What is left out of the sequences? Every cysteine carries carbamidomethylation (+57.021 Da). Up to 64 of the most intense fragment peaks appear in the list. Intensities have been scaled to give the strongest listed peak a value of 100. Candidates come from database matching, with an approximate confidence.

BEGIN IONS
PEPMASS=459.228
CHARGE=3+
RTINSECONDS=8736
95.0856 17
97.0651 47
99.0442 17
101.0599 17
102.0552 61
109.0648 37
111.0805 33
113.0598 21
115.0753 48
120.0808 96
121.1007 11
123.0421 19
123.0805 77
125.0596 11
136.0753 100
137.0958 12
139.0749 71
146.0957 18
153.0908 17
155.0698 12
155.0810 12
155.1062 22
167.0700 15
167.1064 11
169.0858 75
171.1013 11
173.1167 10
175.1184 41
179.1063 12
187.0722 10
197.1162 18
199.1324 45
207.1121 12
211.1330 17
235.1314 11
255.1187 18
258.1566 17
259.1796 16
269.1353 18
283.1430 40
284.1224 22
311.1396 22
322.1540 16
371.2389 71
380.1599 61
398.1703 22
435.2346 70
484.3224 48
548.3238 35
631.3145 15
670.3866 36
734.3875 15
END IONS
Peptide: YFSFPGELLM[Oxidation]R
ID confidence: 99%
PTMs: oxidation on M10; Molecular formula: C65H94N14O17S; Calculated mass: 1374.6642 Da; Bonds covered: 7 of 10; Observed mass: 1374.662 Da
Fragment assignments: 136.0753 -> immonium Y | 120.0808 -> immonium F | 371.2389 -> y3-CH4SO | 435.2346 -> y3 | 380.1599 -> b3-H2O | 102.0552 -> immonium E | 484.3224 -> y4-CH4SO | 175.1184 -> y1 | 283.1430 -> a2 | 670.3866 -> y6-CH4SO | 548.3238 -> y4 | 311.1396 -> b2 | 398.1703 -> b3 | 284.1224 -> int PGE | 258.1566 -> y2-CH4SO | 322.1540 -> y2 | 734.3875 -> y6

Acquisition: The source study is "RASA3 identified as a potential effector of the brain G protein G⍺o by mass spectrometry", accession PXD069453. Sample organism: Mus musculus. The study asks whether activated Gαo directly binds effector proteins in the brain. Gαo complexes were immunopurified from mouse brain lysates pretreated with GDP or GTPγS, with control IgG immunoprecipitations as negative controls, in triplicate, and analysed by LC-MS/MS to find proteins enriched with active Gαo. Recorded for this sample: material: whole brain lysate immunoprecipitate; treatment: anti-Gαo IP, GDP; dose: 100 µM nucleotide; extract: gel plug in-gel tryptic digest. Digestion: trypsin. Measurements were performed with Q Exactive Plus as the instrument.